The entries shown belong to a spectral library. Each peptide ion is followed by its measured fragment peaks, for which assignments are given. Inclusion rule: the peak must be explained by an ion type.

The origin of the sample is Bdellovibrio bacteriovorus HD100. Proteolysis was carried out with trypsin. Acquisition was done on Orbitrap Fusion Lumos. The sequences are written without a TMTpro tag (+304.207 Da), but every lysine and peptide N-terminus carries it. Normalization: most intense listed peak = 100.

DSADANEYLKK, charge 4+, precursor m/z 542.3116
136.075 ... 18 (immonium Y); 226.082 ... 5 (int(NE-H2O)); 244.093 ... 7 (int(NE)); 301.114 ... 2 (int(DAN))
305.214 ... 15 (intact tag); 420.240 ... 14 (b(1)); 442.314 ... 92 (y(2)²⁺); 451.320 ... 44 (y(1))
489.263 ... 9 (b(2)-H2O); 498.856 ... 76 (y(3)²⁺); 507.273 ... 25 (b(2)); 550.313 ... 6 (a(3))
560.299 ... 7 (b(3)-H2O); 578.310 ... 36 (b(3)); 580.388 ... 56 (y(4)²⁺); 635.904 ... 4 (y(5)-H2O²⁺)
644.909 ... 14 (y(5)²⁺); 675.326 ... 3 (b(4)-H2O); 693.337 ... 100 (b(4)); 701.931 ... 8 (y(6)²⁺)
764.374 ... 41 (b(5)); 878.414 ... 14 (b(6)); 883.623 ... 2 (y(2)); 979.463 ... 2 (a(7))
990.432 ... 6 (b(7)-NH3); 1007.457 ... 12 (b(7)); 1153.498 ... 3 (b(8)-NH3)
Estimated probability: 99%